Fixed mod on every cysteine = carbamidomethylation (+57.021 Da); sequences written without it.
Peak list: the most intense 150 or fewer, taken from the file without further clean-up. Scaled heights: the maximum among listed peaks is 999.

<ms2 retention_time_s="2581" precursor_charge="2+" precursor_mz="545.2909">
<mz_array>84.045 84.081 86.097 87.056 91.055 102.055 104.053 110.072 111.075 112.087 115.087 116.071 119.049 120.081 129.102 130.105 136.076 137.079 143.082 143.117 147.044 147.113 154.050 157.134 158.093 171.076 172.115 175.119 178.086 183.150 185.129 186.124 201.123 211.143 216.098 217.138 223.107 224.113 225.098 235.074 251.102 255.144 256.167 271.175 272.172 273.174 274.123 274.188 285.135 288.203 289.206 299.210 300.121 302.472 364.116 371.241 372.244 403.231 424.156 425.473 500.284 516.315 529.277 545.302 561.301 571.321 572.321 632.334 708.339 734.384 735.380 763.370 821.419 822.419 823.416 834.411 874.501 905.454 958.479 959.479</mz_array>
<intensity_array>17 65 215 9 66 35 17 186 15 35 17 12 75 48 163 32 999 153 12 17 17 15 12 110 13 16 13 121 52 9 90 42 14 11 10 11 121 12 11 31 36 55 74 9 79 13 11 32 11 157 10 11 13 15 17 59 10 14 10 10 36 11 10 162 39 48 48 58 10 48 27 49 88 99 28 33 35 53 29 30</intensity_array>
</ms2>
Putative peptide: ALAAMAASDLR
Chance of being right: 99%
Chemical formula: C45H80N14O15S; Monoisotopic mass: 1088.5648 Da; Intensity explained: 25%; Residues whose order the peaks leave open: A1-L2, A7-S8
Peak labels:
- y1, 175.119
- y2, 288.203
- y3, 403.231
- y5, 561.301
- y6, 632.334
- y7, 763.370
- y8, 834.411
- y9, 905.454
- b2, 185.129
- b3, 256.167
- b6, 529.277
- y1-NH3, 158.093
- y2-NH3, 271.175
- a2, 157.134
- internal-AAM, 274.123
- Imm-L/I, 86.097
- Imm-M, 104.053
- Imm-R-NH3, 112.087
- y2 iso1, 289.206

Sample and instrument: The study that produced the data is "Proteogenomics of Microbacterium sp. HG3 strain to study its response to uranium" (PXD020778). The sample was sourced from Microbacterium sp. Sample conditions: strain: HG3. The protease used was trypsin. The instrument was Q Exactive HF.